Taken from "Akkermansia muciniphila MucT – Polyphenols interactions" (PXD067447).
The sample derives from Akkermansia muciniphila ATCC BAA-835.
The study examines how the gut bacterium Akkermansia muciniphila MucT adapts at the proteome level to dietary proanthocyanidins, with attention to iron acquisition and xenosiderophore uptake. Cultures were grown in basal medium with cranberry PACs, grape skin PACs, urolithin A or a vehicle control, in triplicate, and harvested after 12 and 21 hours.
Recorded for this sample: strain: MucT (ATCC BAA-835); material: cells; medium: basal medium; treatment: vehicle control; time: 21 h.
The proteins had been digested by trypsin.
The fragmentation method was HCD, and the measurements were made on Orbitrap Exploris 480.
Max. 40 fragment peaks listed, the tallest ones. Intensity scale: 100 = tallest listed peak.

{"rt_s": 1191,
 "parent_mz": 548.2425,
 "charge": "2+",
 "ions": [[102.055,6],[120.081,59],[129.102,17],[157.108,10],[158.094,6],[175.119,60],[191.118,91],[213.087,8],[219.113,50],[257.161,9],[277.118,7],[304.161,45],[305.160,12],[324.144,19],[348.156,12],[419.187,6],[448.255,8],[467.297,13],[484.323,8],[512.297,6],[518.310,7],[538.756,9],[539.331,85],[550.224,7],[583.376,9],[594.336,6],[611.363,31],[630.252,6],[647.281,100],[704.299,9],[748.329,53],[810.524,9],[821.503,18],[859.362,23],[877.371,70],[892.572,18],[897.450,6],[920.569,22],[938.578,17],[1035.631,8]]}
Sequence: AFETPMDER [99%]
Mods: none; Formula: C46H70N12O17S; Monoisotopic mass: 1094.4703 Da; Mass error: +0.2 ppm; Intensity explained: 65%; Cleavages seen: 7 of 8; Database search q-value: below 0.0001; Neutral mass: 1094.470 Da; Order not fixed by the main ion series: A1-F2
Explained peaks: 647.28 = y5, 191.12 = a2, 877.37 = y7, 175.12 = y1, 120.08 = imm(F), 748.33 = y6, 219.11 = b2, 304.16 = y2, 859.36 = y7-H2O, 324.14 = y5++, 348.16 = b3, 157.11 = y1-H2O, 277.12 = int FE, 550.22 = y4, 419.19 = y3, 630.25 = y5-NH3, 102.06 = imm(E), 158.09 = y1-NH3
Probable second peptide in the scan: RQNLVPLVR (2+, m/z 547.84): 484.32 = y4, 512.30 = b4, 611.36 = b5, 810.52 = y7, 821.50 = b7, 920.57 = b8, 938.58 = y8